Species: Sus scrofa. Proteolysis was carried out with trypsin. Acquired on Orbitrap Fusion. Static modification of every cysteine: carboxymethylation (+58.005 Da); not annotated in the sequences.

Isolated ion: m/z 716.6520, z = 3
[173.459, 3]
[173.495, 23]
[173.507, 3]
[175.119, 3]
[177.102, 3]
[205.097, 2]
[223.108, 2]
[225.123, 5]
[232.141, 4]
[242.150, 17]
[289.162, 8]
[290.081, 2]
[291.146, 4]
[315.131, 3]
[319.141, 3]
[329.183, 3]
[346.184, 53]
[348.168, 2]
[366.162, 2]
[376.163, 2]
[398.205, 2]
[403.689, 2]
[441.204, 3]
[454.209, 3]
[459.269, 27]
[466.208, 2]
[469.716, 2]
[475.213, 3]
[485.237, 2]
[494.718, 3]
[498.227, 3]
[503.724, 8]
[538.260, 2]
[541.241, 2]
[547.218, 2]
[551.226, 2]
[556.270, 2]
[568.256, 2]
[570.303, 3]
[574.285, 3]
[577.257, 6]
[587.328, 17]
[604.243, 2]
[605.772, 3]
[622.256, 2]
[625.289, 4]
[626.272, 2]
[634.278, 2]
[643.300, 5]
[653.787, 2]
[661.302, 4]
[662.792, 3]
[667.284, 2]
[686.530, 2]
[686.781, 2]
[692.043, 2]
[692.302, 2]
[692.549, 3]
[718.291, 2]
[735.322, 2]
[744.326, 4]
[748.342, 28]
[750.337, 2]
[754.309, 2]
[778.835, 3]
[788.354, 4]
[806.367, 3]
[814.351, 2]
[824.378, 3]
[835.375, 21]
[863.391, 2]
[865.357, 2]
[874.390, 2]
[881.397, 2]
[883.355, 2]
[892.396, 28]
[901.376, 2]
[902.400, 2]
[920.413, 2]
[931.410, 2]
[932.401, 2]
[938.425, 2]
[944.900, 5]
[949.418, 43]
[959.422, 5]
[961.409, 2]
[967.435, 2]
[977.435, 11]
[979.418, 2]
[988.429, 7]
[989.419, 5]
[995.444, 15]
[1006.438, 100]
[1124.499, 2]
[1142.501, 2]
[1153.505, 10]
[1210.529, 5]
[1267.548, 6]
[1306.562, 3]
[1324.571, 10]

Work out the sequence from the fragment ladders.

Given a precursor m/z of 716.6520 and a charge of 3+, the neutral mass equals 2146.934 Da.

Series: y; read from: C-terminus; start: water plus a proton (19.018):
y1 175.119: +156.101 = R
y2 232.141: +57.022 = G
y3 289.162: +57.021 = G
y4 346.184: +57.022 = G
y5 459.269: +113.085 = L/I
y6 587.328: +128.059 = Q
y7 748.342: +161.014 = C(+58.01)
y8 835.375: +87.033 = S
y9 892.396: +57.021 = G
y10 949.418: +57.022 = G
y11 1006.438: +57.020 = G
y12 1153.505: +147.067 = F
y13 1210.529: +57.024 = G
y14 1267.548: +57.019 = G
y15 1324.571: +57.023 = G
From: last y ion; to: whole peptide (MH+); difference: 823.37 = a stretch of undetermined residues

b ladder from the N-terminus, baseline proton = 1.007:
b2 242.150: +241.143 = a gap, perhaps L/I + Q
b3 329.183: +87.033 = S
b 574.285: +245.102 = a gap, perhaps M + N
b 824.378: +250.093 = a gap, perhaps S + Y
b 881.397: +57.019 = G
b 938.425: +57.028 = G
b 995.444: +57.019 = G

So far the sequence reads <241.143>S<245.102><250.093>GGGFGGGSCQLGGGR, with masses in place of the unread parts. Each L may be isoleucine.

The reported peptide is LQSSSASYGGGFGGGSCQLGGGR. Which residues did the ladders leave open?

Gap 241.143 -> LQ (241.143)
Gap 245.102 -> SSA (245.101)
Gap 250.093 -> SY (250.095)
The peptide's calculated mass is 2146.934 Da.

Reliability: 99%
Fragment ions: 175.12 -> y_1 +R, 232.14 -> y_2 +G, 289.16 -> y_3 +G, 346.18 -> y_4 +G, 459.27 -> y_5 +L, 587.33 -> y_6 +Q, 748.34 -> y_7 +C, 835.38 -> y_8 +S, 892.40 -> y_9 +G, 949.42 -> y_10 +G, 475.21 -> y_10^2+, 1006.44 -> y_11 +G, 503.72 -> y_11^2+, 1153.51 -> y_12 +F, 577.26 -> y_12^2+, 1210.53 -> y_13 +G, 605.77 -> y_13^2+, 1267.55 -> y_14 +G, 634.28 -> y_14^2+, 1324.57 -> y_15 +G, 662.79 -> y_15^2+, 744.33 -> y_16^2+ +Y, 242.15 -> b_2 +LQ, 329.18 -> b_3 +S, 574.29 -> b_6 +SSA, 824.38 -> b_8 +SY, 881.40 -> b_9 +G, 938.43 -> b_10 +G, 995.44 -> b_11 +G, 570.30 -> y_6-NH3, 366.16 -> y_7-NH3^2+, 874.39 -> y_9-H2O, 931.41 -> y_10-H2O, 466.21 -> y_10-H2O^2+, 988.43 -> y_11-H2O, 989.42 -> y_11-NH3, 494.72 -> y_11-H2O^2+, 568.26 -> y_12-H2O^2+, 1306.56 -> y_15-H2O, 653.79 -> y_15-H2O^2+, 735.32 -> y_16-H2O^2+, 778.84 -> y_17-H2O^2+, 814.35 -> y_18-H2O^2+, 901.38 -> y_20-H2O^2+, 944.90 -> y_21-H2O^2+, 225.12 -> b_2-NH3, 398.21 -> b_4-H2O, 485.24 -> b_5-H2O, 556.27 -> b_6-H2O, 643.30 -> b_7-H2O, 806.37 -> b_8-H2O, 863.39 -> b_9-H2O, 920.41 -> b_10-H2O, 977.44 -> b_11-H2O, 1124.50 -> b_12-H2O, 177.10 -> internal-GF-CO, 205.10 -> internal-GF, 290.08 -> internal-CQ, 319.14 -> internal-GGGF